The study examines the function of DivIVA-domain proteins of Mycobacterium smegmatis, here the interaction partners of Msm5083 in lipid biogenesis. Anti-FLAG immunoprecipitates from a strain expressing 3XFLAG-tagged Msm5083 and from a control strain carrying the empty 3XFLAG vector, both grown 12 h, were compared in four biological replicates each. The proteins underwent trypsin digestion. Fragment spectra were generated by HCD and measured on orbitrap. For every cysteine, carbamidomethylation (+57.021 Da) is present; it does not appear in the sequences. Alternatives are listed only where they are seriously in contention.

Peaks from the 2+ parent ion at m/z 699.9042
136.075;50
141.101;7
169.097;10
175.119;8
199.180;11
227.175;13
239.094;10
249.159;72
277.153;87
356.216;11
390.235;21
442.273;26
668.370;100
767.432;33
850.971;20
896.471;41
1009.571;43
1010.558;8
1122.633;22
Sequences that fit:
  YLLLEVPQ[+0.9840]LPGR: secure
Mods: deamidation on Q8 | Elemental formula: C66H107N15O18 | Monoisotopic mass: 1397.7919 Da | Precursor error: +1.4 ppm | Bond coverage: 7 of 11 | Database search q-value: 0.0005 | Observed mass: 1397.794 Da
Matched peaks: 136.075: imm. Y; 175.119: y1; 199.180: internal LL-CO; 227.175: internal LL; 249.159: a2; 277.153: b2; 356.216: internal LLE; 390.235: b3; 442.273: y4; 668.370: y6; 767.432: y7; 896.471: y8; 1009.571: y9; 1122.633: y10